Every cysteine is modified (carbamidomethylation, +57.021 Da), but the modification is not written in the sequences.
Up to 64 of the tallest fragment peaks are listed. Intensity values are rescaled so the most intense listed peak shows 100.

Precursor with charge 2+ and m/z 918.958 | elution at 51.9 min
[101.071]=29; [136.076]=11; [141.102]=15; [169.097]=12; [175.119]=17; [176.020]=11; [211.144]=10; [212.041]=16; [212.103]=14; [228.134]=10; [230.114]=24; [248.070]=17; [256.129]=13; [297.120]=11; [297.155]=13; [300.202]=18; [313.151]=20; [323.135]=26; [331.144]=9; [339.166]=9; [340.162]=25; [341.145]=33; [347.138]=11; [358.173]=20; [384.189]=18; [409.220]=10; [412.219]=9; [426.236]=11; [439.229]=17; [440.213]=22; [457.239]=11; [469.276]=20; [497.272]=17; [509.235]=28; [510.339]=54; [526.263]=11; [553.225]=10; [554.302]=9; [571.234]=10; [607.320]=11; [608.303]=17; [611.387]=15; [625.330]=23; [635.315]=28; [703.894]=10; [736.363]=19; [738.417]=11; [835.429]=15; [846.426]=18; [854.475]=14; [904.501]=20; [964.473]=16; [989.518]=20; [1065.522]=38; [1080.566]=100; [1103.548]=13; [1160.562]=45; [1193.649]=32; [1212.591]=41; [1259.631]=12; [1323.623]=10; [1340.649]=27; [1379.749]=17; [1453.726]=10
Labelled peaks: 175.12 y1 +R, 409.22 y3 +SF, 635.32 y5 +PE, 736.36 y6 +T, 835.43 y7 +V, 964.47 y8 +E, 1065.52 y9 +T, 1212.59 y10 +F, 1340.65 y11 +Q, 1453.73 y12 +L, 169.10 b2 +AP, 384.19 b4 +TN, 497.27 b5 +L, 625.33 b6 +Q, 1323.62 y11-NH3, 607.32 b6-H2O, 608.30 b6-NH3, 141.10 a2, 469.28 a5, 313.15 internal-PTN, 426.24 internal-PTNL, 457.24 internal-TNLQ, 101.07 imm. Q
Assignment: APTNLQFTEVTPESFR
ID confidence: secure, 99%
PTMs: none | Calculated monoisotopic mass: 1835.9054 Da | Matched intensity: 35% | Bond coverage: 11 of 15 | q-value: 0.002 | Protein match: Collagen alpha-1(XII) chain (Col12a1, Q60847) | Protein's organism: Mus musculus | Cleavage: one end was not made by the enzyme

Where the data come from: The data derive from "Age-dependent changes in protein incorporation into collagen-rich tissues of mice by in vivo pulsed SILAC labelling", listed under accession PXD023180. Derived from Mus musculus. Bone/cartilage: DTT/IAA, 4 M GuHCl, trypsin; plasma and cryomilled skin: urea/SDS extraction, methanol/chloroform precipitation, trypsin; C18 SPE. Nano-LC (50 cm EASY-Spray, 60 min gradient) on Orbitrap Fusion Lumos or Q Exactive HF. The sample: treatment: pulsed SILAC heavy lysine diet. enzyme=trypsin. Peptide fragmentation: HCD.